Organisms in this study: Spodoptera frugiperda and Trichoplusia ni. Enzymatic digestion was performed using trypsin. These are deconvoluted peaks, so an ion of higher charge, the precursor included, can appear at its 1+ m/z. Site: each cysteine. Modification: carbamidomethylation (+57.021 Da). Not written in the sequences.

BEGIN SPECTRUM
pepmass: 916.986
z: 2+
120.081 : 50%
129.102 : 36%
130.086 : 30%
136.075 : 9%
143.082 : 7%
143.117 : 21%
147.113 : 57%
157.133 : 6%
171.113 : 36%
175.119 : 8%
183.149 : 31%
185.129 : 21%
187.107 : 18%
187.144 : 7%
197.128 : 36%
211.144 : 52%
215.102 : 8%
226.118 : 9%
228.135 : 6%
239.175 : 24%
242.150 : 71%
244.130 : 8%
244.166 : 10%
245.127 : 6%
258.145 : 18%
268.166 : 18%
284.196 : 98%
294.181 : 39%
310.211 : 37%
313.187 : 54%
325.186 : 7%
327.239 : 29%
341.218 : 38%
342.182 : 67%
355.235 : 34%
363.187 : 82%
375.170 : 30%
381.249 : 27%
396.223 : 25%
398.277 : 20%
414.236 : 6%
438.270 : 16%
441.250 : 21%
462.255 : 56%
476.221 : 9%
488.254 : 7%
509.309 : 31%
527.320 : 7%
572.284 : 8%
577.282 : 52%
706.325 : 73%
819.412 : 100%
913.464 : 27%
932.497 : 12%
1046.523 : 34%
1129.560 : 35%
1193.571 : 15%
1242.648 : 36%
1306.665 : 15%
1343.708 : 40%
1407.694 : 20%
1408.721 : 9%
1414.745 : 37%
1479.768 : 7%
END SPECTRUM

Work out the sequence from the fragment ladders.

Precursor m/z = 916.986, charge = 2+, neutral mass = 1831.957 Da.

Start at 19.018 (water plus a proton) and follow the y series from the C-terminus:
y1 147.113: +128.095 = K
y3 363.187: +216.074 = maybe D + T, or E + S; order not shown
y4 462.255: +99.068 = V
y5 577.282: +115.027 = D
y6 706.325: +129.043 = E
y7 819.412: +113.087 = L/I
y8 932.497: +113.085 = L/I
y9 1046.523: +114.026 = N
y10 1193.571: +147.048 = M(+15.99)
y11 1306.665: +113.094 = L/I
y12 1407.694: +101.029 = T
The last y ion falls 425.27 short of MH+, which corresponds to residues not identified by this step

Reading from the N-terminal end, the b series starts at a proton (1.007):
b2 171.113: +170.106 = maybe A + V, or G + L/I; order not shown
b3 284.196: +113.083 = L/I
b4 355.235: +71.039 = A
b6 527.320: +172.085 = maybe A + T; order not shown

The complement of y 1407.694 lies 71.04 from b 355.235: A

These singly charged ions give only part of the sequence: [170.106]LAATLM[Oxidation]NLLEDV[216.074]K. L stands for leucine or isoleucine, which have the same mass.

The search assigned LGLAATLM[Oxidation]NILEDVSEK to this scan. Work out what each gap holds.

170.106: LG, 170.106 by calculation
216.074: SE, 216.075 by calculation
Total: 1831.960 Da calculated, 1831.957 Da from the precursor.

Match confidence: confident
Peak annotations:
| m/z | ion |
|---|---|
| 129.102 | y1-H2O |
| 130.086 | y1-NH3 |
| 143.082 | int. AA |
| 143.117 | a2 |
| 147.113 | y1 |
| 157.133 | int. LA-CO |
| 171.113 | b2 |
| 185.129 | int. LA |
| 187.107 | int. VS |
| 215.102 | int. DV |
| 226.118 | int. AAT-H2O |
| 228.135 | int. NI |
| 242.150 | int. GLA |
| 244.130 | int. AAT |
| 258.145 | y2-H2O |
| 284.196 | b3 |
| 313.187 | int. GLAA |
| 327.239 | a4 |
| 341.218 | int. NIL |
| 355.235 | b4 |
| 363.187 | y3 |
| 375.170 | int. LM[Oxidation]N |
| 462.255 | y4 |
| 488.254 | int. LM[Oxidation]NI |
| 509.309 | b6-H2O |
| 527.320 | b6 |
| 577.282 | y5 |
| 706.325 | y6 |
| 819.412 | y7 |
| 932.497 | y8 |
| 1046.523 | y9 |
| 1193.571 | y10 |
| 1306.665 | y11 |
| 1343.708 | y12-CH4SO |
| 1407.694 | y12 |
| 1414.745 | y13-CH4SO |